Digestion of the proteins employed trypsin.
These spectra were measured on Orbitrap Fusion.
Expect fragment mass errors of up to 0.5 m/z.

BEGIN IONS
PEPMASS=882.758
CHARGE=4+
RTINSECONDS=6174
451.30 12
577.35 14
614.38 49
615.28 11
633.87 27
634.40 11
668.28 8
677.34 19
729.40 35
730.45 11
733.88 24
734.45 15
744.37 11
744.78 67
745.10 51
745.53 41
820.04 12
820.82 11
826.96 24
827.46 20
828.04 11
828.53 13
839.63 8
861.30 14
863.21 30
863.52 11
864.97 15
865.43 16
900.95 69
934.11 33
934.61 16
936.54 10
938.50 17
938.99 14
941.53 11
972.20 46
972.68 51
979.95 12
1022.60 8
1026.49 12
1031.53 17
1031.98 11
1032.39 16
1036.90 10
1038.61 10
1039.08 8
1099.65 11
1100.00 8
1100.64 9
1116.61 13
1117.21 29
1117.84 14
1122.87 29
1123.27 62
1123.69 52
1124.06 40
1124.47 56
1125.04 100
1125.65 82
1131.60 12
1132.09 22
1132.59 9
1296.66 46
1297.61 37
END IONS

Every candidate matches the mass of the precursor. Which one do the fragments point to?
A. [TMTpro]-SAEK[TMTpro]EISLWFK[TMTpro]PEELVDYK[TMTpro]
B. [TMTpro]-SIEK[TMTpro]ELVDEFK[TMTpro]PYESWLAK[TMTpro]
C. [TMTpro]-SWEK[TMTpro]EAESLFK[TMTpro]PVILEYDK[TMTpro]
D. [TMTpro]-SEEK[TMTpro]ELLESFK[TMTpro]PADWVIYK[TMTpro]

It is A, [TMTpro]-SAEK[TMTpro]EISLWFK[TMTpro]PEELVDYK[TMTpro].

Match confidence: 99%
What each peak is: y(1) (451.30), b(5)^2 or y(9)^3 (577.35), y(2) (614.38), y(2) 13C (615.28), b(6)^2 (633.87), b(7)^2 (677.34), y(3) (729.40), y(3) 13C (730.45), b(8)^2 (733.88), b(11)^3 (744.78), b(9)^2 (826.96), y(9)^2 (865.43), b(10)^2 or b(15)^3 (900.95), b(16)^3 (934.11), y(10)^2 (938.50), y(5) (941.53), y(11)^2 (1031.53), b(11)^2 (1116.61), y(13)^2 (1132.09), y(8) (1296.66), y(8) 13C (1297.61)